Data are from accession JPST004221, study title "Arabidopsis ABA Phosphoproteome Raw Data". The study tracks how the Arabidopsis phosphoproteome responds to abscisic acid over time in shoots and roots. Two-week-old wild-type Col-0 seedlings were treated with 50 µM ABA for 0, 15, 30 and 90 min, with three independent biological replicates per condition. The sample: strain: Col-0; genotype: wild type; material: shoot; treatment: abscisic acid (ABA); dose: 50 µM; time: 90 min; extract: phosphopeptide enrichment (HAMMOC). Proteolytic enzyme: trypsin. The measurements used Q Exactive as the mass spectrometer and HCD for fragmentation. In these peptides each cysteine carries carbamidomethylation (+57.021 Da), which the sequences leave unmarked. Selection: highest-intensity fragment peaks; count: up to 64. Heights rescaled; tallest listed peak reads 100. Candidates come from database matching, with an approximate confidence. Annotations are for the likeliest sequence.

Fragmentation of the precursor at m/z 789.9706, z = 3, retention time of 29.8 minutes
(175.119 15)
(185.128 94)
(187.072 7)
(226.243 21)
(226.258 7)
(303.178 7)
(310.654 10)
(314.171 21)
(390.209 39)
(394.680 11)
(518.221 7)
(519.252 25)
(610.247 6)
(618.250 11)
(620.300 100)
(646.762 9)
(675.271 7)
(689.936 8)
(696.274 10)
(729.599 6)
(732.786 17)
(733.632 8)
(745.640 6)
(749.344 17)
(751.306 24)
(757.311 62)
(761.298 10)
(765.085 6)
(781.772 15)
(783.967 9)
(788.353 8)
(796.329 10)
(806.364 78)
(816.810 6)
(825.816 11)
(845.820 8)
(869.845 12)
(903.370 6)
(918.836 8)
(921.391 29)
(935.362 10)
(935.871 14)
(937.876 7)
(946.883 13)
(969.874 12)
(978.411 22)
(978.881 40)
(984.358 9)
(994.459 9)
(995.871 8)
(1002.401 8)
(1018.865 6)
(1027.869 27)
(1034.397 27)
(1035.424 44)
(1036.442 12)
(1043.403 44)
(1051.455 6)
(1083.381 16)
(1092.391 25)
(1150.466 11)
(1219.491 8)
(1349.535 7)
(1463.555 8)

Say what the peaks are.
175.119 -> y1, 185.128 -> b2, 187.072 -> internal GE, 303.178 -> y2, 310.654 -> y5++, 314.171 -> b3, 390.209 -> y3, 394.680 -> y7-H2O++, 518.221 -> y10++, 519.252 -> y4, 610.247 -> y12-H3PO4++, 618.250 -> b11-H3PO4++, 620.300 -> y5, 646.762 -> b12-H3PO4++, 675.271 -> b13-H3PO4++, 732.786 -> b14-H3PO4++, 749.344 -> y6, 757.311 -> precursor-H3PO4+++, 761.298 -> b15-H3PO4++, 781.772 -> b14++, 783.967 -> precursor-H2O+++, 788.353 -> y7-H2O, 796.329 -> y15-H3PO4++, 806.364 -> y7, 825.816 -> b16-H3PO4++, 869.845 -> y16-H3PO4++, 918.836 -> y16++, 921.391 -> y8, 935.362 -> y17-H3PO4++, 935.871 -> y17-H3PO4++ isotope, 978.411 -> y9, 978.881 -> y18-H3PO4++, 984.358 -> y17++, 995.871 -> y18-CH4SO++, 1018.865 -> y18-H2O++, 1027.869 -> y18++, 1043.403 -> y19-H3PO4++, 1083.381 -> y19-H2O++, 1092.391 -> y19++, 1150.466 -> y11, 1219.491 -> y12-H3PO4, 1349.535 -> b13-H3PO4, 1463.555 -> y14-H3PO4

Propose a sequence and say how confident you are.
ALESMM[Oxidation]KDES[Phospho]DGGDGETESQR
Confidence: fairly high
Could also be: none

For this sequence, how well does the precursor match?
The deviation from the calculated m/z of 789.9699 is +0.8 ppm.

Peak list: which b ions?
b2, b3 and b14.